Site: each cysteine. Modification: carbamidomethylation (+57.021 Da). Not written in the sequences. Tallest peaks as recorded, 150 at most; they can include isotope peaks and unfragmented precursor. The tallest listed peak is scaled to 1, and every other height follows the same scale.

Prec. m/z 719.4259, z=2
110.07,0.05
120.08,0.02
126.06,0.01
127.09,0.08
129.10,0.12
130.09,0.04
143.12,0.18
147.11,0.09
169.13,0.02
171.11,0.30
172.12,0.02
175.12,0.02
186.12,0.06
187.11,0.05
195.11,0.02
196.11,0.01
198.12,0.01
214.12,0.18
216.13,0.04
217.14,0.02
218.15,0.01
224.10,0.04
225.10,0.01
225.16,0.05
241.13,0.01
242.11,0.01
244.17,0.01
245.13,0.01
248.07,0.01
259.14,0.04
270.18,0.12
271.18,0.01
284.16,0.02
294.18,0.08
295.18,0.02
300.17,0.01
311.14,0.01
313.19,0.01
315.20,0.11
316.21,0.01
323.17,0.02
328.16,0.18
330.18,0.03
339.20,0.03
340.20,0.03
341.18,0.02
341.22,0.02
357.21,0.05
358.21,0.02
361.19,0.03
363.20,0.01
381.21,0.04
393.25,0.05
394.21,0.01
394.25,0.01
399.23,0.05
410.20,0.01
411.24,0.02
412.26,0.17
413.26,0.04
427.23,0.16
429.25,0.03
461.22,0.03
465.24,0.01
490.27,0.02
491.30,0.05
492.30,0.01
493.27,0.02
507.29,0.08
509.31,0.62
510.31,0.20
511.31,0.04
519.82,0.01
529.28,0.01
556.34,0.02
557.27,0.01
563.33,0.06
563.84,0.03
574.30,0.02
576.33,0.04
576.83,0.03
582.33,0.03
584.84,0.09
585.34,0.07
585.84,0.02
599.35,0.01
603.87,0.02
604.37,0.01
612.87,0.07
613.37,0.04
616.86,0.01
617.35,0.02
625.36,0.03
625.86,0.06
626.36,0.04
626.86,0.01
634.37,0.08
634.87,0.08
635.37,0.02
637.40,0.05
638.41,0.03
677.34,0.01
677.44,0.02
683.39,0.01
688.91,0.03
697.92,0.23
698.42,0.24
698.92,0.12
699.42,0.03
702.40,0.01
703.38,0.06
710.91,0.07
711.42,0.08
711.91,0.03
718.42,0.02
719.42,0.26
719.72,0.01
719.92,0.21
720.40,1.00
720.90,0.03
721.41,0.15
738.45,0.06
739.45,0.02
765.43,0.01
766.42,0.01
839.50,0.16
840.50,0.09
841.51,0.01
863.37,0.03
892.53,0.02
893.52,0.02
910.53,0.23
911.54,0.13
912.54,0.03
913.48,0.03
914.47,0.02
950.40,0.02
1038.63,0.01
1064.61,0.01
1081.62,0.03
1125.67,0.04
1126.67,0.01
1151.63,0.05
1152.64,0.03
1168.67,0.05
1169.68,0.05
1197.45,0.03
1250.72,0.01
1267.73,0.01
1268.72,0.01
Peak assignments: 509.31 y5, 171.11 b2, 719.42 prec^2, 910.53 y9, 719.92 prec^2 iso1, 510.31 y5 iso1, 143.12 a2, 412.26 y4, 839.50 y8, 911.54 y9 iso1, 270.18 b3, 129.10 y1-18, 315.20 y3, 584.84 y11^2, 147.11 y1, 840.50 y8 iso1, 711.42 prec-17^2 iso1, 634.37 y12^2, 634.87 y12^2 iso1, 710.91 prec-17^2, 585.34 y11^2 iso1, 625.86 y12-17^2, 738.45 y7, 1168.67 y11, 1169.68 y11 iso1, 187.11 internal VS, 1151.63 y11-17, 637.40 y6, 357.21 b4, 413.26 y4 iso1, 259.14 internal SK[Carbamyl], 576.33 y11-17^2, 626.36 y12-17^2 iso1, 130.09 y1-17, 330.18 internal SK[Carbamyl]A, 912.54 y9 iso2, 638.41 y6 iso1, 340.20 internal VSK[Carbamyl]-18, 576.83 y11-17^2 iso1, 339.20 b4-18, 582.33 b6-17, 1152.64 y11-17 iso1, 429.25 internal VSK[Carbamyl]A, 625.36 y12-18^2, 585.84 y11^2 iso2, 739.45 y7 iso1, 172.12 b2 iso1, 635.37 y12^2 iso2, 892.53 y9-18, 358.21 internal VSK[Carbamyl], 195.11 internal PP, 241.13 internal SK[Carbamyl]-18, 271.18 b3 iso1, 626.86 y12-17^2 iso2, 316.21 y3 iso1, 218.15 y2, 1250.72 y12-17, 363.20 internal PPPA, 1064.61 y10-17, 599.35 b6, 1267.73 y12
First choice: AVVSK[Carbamyl]ATTKPPPAK, fairly confident, 95%
Mods: carbamylation on K5; Chemical formula: C64H112N18O19; Theoretical neutral mass: 1436.8351 Da; Matched intensity: 52%; Organism: Homo sapiens; Measured neutral mass: 1436.837 Da; Order taken from the database: A1-V2

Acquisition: The sample was sourced from Homo sapiens. Conditions of this sample: strain: LoVo. Digestion enzyme: trypsin. Ion dissociation was performed by HCD.